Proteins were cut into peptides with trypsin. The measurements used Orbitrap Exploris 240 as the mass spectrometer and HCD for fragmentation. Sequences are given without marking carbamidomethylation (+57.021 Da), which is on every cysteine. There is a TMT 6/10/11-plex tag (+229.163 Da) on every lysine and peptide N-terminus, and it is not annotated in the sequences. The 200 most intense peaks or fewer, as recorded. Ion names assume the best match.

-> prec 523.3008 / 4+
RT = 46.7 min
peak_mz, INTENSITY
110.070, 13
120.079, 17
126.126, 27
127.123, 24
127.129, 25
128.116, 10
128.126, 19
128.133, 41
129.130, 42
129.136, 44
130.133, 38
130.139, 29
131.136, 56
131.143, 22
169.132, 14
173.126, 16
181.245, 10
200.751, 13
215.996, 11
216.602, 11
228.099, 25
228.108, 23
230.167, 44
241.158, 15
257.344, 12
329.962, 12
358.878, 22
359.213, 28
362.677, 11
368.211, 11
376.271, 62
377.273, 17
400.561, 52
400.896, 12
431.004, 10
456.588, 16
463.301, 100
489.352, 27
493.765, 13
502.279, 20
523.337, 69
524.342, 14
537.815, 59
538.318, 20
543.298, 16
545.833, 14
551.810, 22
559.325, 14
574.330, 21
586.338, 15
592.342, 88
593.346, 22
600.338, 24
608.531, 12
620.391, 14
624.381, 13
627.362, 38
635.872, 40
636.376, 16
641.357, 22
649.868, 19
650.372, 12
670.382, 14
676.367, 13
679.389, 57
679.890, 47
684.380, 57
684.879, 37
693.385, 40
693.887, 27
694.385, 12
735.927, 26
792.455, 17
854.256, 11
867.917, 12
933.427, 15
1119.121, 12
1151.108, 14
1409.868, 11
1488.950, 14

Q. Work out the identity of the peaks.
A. F immonium (120.08), reporter (126.13), reporter (127.12), reporter (127.13), reporter (128.13), reporter (128.13), reporter (129.13), reporter (129.14), reporter (130.13), reporter (130.14), reporter (131.14), reporter (131.14), whole tag (230.17), b7^3 (368.21), y1 (376.27), y1 iso1 (377.27), b8^3 (400.56), b8^3 iso1 (400.90), y2 (463.30), b6-17^2 (493.77), b6^2 (502.28), b12^3 (543.30), b7^2 (551.81), y3-18 (574.33), b3 (586.34), y3 (592.34), y3 iso1 (593.35), b8^2 (600.34), b9-17^2 (641.36), b9^2 (649.87), b9^2 iso1 (650.37), b10-18^2 (684.38), b10-18^2 iso1 (684.88), b10^2 (693.39), b10^2 iso1 (693.89), b10^2 iso2 (694.39), y5 (792.46)

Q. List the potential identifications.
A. RAERFNVPVSLESK
Chance of being right: 99%

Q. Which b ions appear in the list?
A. b3, b6, b7, b8, b9, b10 and b12.

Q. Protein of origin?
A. SAP domain-containing ribonucleoprotein (Sarnp, Q9D1J3), residues 106 to 119.